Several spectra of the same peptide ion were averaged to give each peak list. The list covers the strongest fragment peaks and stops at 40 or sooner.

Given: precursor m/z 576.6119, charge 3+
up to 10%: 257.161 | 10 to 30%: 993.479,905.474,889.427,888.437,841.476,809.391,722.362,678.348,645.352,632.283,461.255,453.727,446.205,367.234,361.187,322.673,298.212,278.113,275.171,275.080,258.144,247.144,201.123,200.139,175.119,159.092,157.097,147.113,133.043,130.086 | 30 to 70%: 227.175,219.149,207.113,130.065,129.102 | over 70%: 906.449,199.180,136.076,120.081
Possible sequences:
1. LLAYNC(cam)SPSFNWQK: 99%
Modifications: carbamidomethylation on C6; Calculated mass: 1726.8137 Da; From protein: Isocitrate lyase (aceA, P0A9G6); Location: 313-326; Taxon: Escherichia coli; Stretches of unproven order: Y4-C6, F10-N11
Ions assigned: 120.08 = imm(F); 129.10 = y1-H2O; 130.09 = y1-NH3; 133.04 = imm(C(cam)); 136.08 = imm(Y); 147.11 = y1; 159.09 = imm(W); 199.18 = a2; 227.18 = b2; 257.16 = y2-H2O; 258.14 = y2-NH3; 275.08 = int. NC(cam); 275.17 = y2; 278.11 = int. YN; 298.21 = b3; 446.21 = int. PSFN; 453.73 = y7++; 461.26 = y3; 632.28 = int. PSFNW; 722.36 = y5; 809.39 = y6; 888.44 = y7-H2O; 889.43 = y7-NH3; 906.45 = y7; 993.48 = y8

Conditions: Sampled organism(s): Escherichia coli. The data were collected using HCD fragmentation.